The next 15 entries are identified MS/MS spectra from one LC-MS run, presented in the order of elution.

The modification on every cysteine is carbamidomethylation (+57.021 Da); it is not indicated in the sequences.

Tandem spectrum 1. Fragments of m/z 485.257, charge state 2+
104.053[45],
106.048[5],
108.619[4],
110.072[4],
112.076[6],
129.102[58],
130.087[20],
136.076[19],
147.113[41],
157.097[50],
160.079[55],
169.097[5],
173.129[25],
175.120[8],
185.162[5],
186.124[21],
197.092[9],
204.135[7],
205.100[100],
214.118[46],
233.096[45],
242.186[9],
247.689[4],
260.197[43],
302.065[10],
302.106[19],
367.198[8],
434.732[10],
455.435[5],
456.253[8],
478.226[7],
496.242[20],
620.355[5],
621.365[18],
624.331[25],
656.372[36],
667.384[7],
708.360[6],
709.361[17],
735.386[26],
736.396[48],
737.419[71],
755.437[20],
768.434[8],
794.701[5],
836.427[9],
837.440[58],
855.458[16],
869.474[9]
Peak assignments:
147.113,y1
204.135,y2
367.198,y3
496.242,y4
624.331,y5
737.419,y6
434.732,y7(2+)
233.096,b2
129.102,y1-18
130.087,y1-17
186.124,y2-18
478.226,y4-18
205.100,a2
104.053,immonium M
136.076,immonium Y
Best hit: TMLKEYGK
Match confidence: 0.99
PTMs: none

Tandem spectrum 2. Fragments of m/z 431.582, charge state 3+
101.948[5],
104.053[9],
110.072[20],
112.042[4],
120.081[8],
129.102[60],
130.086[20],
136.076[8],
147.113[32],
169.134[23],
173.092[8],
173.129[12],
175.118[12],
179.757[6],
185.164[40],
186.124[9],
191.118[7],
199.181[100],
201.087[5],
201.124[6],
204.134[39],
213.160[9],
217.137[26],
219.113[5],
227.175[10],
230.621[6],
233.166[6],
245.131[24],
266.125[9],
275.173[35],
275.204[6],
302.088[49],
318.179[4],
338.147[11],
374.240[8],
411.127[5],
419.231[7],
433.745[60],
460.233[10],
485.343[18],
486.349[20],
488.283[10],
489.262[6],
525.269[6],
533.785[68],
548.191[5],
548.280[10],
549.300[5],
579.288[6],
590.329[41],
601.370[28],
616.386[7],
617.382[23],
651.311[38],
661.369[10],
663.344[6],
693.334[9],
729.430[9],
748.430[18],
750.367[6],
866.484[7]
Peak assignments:
147.113,y1
204.134,y2
275.173,y3
374.240,y4
488.283,y5
601.370,y6
729.430,y7
866.484,y8
433.745,y8(2+)
533.785,y10(2+)
590.329,y11(2+)
227.175,b2
129.102,y1-18
130.086,y1-17
186.124,y2-18
489.262,y9-18(2+)
525.269,y10-17(2+)
199.181,a2
173.092,int. AE-28
201.087,int. AE
266.125,int. HQ
338.147,int. AEH
110.072,immonium H
Best hit: LLAEHQINVAGK
Match confidence: 0.99
PTMs: none

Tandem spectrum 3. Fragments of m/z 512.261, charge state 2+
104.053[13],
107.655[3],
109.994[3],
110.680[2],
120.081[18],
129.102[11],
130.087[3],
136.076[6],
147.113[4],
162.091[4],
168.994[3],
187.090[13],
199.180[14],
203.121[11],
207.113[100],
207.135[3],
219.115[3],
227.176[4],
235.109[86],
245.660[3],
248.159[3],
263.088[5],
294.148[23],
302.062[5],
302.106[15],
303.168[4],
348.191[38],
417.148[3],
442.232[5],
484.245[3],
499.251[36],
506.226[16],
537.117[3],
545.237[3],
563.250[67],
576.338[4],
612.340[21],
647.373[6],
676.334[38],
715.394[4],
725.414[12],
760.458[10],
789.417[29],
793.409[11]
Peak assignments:
147.113,y1
294.148,y2
506.226,y4
563.250,y5
676.334,y6
789.417,y7
235.109,b2
348.191,b3
129.102,y1-18
130.087,y1-17
442.232,y4-64
499.251,y5-64
545.237,y5-18
725.414,y7-64
207.113,a2
199.180,int. LL-28
227.176,int. LL
104.053,immonium M
120.081,immonium F
Best hit: SFLLGPDM(ox)K
Match confidence: 0.99
PTMs: oxidation on M8

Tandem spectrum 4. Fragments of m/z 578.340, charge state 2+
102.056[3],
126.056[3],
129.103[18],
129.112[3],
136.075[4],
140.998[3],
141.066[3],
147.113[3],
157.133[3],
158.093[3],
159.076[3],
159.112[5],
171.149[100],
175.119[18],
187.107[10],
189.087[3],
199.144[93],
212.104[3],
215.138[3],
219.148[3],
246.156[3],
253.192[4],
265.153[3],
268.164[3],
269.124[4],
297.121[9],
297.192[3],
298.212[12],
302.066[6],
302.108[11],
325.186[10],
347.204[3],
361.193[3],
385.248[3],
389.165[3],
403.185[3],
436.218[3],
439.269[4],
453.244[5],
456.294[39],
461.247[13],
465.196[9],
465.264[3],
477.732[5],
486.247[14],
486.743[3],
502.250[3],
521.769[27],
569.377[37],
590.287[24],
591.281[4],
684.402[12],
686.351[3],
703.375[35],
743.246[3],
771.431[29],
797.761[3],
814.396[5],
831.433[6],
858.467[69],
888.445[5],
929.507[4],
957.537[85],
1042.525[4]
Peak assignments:
175.119,y1
246.156,y2
456.294,y4
569.377,y5
684.402,y6
771.431,y7
858.467,y8
957.537,y9
199.144,b2
298.212,b3
385.248,b4
158.093,y1-17
439.269,y4-17
171.149,a2
159.112,int. VS-28
187.107,int. VS
389.165,int. VSSD
403.185,int. SSDI
129.112,immonium R
Best hit: VVVSSDIPLAR
Match confidence: 0.99
PTMs: none

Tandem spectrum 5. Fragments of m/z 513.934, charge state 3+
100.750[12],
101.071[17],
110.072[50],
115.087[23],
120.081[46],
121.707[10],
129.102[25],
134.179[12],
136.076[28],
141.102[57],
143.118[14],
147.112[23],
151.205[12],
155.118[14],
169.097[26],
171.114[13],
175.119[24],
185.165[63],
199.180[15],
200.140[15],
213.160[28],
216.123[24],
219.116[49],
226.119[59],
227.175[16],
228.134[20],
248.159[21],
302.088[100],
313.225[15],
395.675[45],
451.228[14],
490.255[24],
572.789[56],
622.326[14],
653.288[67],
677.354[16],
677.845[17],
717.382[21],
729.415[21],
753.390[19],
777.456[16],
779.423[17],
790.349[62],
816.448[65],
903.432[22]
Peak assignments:
175.119,y1
451.228,y3
226.119,y3(2+)
653.288,y5
790.349,y6
395.675,y6(2+)
903.432,y7
572.789,y10(2+)
622.326,y11(2+)
490.255,y13(3+)
169.097,b2
677.354,y12-18(2+)
677.845,y12-17(2+)
141.102,a2
143.118,int. VA-28
171.114,int. VA
199.180,int. II-28
200.140,int. QV-28
227.175,int. II
228.134,int. QV
101.071,immonium Q
110.072,immonium H
120.081,immonium F
Best hit: APQVAGIIHSDFER
Match confidence: 0.99
PTMs: none

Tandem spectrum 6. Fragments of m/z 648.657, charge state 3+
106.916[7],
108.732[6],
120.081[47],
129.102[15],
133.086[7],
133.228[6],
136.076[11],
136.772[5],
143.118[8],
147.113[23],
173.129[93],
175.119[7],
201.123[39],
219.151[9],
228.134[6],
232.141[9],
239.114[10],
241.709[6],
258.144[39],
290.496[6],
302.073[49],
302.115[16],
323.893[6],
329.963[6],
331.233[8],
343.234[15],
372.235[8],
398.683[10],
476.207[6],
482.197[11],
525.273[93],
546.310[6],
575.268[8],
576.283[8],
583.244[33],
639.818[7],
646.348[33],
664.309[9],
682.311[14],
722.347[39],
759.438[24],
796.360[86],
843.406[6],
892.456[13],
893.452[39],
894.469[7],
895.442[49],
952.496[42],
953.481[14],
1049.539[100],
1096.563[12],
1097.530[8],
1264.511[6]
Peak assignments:
147.113,y1
331.233,y3
952.496,y9
1049.539,y10
525.273,y10(2+)
239.114,b2
482.197,b5
583.244,b6
682.311,b7
796.360,b8
398.683,b8(2+)
129.102,y1-18
664.309,b7-18
173.129,int. TV-28
201.123,int. TV
136.076,immonium Y
Best hit: THAGDTVNVPGGTYGWALK
Match confidence: 0.99
PTMs: none

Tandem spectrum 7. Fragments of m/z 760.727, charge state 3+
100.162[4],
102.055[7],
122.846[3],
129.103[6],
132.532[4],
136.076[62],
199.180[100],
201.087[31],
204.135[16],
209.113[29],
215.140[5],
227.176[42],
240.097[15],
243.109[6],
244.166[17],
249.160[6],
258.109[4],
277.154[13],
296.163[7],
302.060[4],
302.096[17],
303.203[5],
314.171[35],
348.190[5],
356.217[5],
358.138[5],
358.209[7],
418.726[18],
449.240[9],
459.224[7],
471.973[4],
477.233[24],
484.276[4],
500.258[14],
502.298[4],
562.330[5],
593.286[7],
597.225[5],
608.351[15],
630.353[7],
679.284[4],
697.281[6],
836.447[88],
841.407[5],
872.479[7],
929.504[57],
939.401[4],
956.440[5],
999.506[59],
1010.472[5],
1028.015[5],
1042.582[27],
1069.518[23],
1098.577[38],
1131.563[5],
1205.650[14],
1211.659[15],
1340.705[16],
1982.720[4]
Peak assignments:
244.166,y2
358.209,y3
608.351,y5
836.447,y7
418.726,y7(2+)
999.506,y8
500.258,y8(2+)
1098.577,y9
1211.659,y10
1340.705,y11
227.176,b2
356.217,b3
484.276,b4
841.407,b7
1069.518,b9
129.103,y1-18
296.163,y5-17(2+)
199.180,a2
240.097,int. EQ-18
243.109,int. QN
258.109,int. EQ
358.138,int. NQD
593.286,int. PMHLN
102.055,immonium E
136.076,immonium Y
Best hit: IIEQNQDVEIVYPMHLNPK
Match confidence: 0.99
PTMs: none

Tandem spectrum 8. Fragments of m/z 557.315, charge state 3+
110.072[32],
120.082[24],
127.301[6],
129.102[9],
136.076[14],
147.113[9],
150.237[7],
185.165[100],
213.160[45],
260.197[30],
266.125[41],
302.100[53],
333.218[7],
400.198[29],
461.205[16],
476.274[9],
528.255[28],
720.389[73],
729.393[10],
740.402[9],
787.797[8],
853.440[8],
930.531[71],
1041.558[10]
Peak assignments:
147.113,y1
260.197,y2
476.274,y4
720.389,y6
930.531,y8
729.393,y12(2+)
213.160,b2
740.402,b6
129.102,y1-18
1041.558,y9-17
185.165,a2
266.125,int. HQ
400.198,int. YVH
461.205,int. PFTD
528.255,int. YVHQ
110.072,immonium H
120.082,immonium F
136.076,immonium Y
Best hit: IVYVHQPLPFTDIK
Match confidence: 0.90
PTMs: none

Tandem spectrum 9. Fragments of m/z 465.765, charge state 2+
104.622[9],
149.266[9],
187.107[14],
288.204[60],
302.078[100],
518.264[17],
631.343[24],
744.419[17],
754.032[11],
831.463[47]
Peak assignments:
288.204,y2
518.264,y4
631.343,y5
744.419,y6
831.463,y7
187.107,b2
Best hit: VSILDDLR
Match confidence: 0.99
PTMs: none

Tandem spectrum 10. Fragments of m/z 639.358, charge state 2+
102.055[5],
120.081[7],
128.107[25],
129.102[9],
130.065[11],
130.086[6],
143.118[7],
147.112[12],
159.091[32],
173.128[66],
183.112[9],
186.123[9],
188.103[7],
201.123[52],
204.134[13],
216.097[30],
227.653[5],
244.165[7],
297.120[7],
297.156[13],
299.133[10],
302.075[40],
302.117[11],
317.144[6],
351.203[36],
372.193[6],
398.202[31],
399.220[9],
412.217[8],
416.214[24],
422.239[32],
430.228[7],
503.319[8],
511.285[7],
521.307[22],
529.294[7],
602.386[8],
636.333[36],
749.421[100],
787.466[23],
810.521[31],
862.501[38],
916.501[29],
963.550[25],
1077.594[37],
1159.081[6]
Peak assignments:
147.112,y1
204.134,y2
351.203,y3
422.239,y4
521.307,y5
636.333,y6
749.421,y7
862.501,y8
963.550,y9
1077.594,y10
201.123,b2
416.214,b4
529.294,b5
129.102,y1-18
130.086,y1-17
186.123,y2-18
183.112,b2-18
297.156,b3-18
398.202,b4-18
511.285,b5-18
173.128,a2
188.103,int. TN-28
216.097,int. TN
299.133,int. TNT-18
317.144,int. TNT
430.228,int. TNTI
120.081,immonium F
Best hit: VTNTIIDVAFGK
Match confidence: 0.99
PTMs: none

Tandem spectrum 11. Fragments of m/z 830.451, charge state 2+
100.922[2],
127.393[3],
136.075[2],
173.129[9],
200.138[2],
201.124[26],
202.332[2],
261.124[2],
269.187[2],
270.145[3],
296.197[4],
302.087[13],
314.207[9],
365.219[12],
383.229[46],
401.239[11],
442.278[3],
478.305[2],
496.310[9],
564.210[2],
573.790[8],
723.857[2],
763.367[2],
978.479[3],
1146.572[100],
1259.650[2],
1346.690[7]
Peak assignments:
442.278,y4
978.479,y9
1146.572,y11
573.790,y11(2+)
1259.650,y12
1346.690,y13
201.124,b2
314.207,b3
401.239,b4
296.197,b3-18
383.229,b4-18
496.310,b5-18
173.129,a2
261.124,int. YP
136.075,immonium Y
Best hit: SLISIPAGMANYPLGR
Match confidence: 0.90
PTMs: none

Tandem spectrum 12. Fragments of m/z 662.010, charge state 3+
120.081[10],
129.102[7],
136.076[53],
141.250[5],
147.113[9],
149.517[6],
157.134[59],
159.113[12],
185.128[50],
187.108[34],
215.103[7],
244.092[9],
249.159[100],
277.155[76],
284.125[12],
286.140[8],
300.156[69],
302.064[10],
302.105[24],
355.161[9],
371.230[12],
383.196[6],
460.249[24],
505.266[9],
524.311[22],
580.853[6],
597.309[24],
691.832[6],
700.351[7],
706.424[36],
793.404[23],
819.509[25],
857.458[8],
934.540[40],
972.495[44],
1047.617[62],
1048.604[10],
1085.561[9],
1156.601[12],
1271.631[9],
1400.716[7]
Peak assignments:
147.113,y1
460.249,y4
597.309,y5
857.458,y7
972.495,y8
1085.561,y9
1156.601,y10
1271.631,y11
700.351,y12(2+)
793.404,y14(2+)
185.128,b2
300.156,b3
129.102,y1-18
691.832,y12-17(2+)
157.134,a2
286.140,int. ADV
120.081,immonium F
Best hit: IADVSVQDAIDFLHANQK
Match confidence: 0.99
PTMs: none
Another precursor seems to contribute: YLLDIGNFLKK (2+, m/z 662.39): b2 277.155, b4 505.266, y6 706.424, y7 819.509, y9 1047.617

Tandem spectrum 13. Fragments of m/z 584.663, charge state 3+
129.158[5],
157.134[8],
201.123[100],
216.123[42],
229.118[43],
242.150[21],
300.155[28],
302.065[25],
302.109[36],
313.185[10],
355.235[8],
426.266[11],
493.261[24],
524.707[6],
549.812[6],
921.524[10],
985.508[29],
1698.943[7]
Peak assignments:
985.508,y9
493.261,y9(2+)
229.118,b2
300.155,b3
201.123,a2
242.150,int. LQ
313.185,int. ALQ
355.235,int. LQL
Best hit: DIALQLLPHLM(ox)TTAAK
Match confidence: 0.90
PTMs: oxidation on M11

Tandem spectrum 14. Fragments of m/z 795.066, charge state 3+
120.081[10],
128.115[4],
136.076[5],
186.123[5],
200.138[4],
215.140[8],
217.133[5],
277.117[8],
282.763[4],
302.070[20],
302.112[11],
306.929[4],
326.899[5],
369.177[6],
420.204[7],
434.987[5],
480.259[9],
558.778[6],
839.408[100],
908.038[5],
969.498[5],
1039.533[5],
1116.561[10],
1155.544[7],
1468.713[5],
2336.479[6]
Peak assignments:
480.259,y4
839.408,y7
420.204,y7(2+)
1039.533,y9
215.140,b2
1116.561,b10
186.123,int. GK
120.081,immonium F
Best hit: ITGKDPEVFEIDSLPFDSAFR
Match confidence: 0.90
PTMs: none

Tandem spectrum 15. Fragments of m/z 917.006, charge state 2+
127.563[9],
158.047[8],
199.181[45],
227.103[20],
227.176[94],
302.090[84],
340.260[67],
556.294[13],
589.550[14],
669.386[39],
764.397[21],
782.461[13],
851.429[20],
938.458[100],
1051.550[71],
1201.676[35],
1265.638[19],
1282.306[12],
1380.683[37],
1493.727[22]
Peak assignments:
764.397,y8
851.429,y9
938.458,y10
1051.550,y11
1265.638,y13
1380.683,y14
1493.727,y15
227.176,b2
340.260,b3
782.461,b7
199.181,a2
Best hit: ILLLDDVISSGGSMITAK
Match confidence: 0.90
PTMs: none

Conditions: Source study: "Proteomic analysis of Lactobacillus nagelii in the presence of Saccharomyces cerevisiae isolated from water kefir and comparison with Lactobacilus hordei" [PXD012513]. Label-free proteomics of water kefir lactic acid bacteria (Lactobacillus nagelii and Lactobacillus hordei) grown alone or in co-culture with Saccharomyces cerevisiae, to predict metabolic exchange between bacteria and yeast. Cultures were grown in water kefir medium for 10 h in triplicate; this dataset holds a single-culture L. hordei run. The proteins had been digested by trypsin. Instrument: Q Exactive HF, HCD.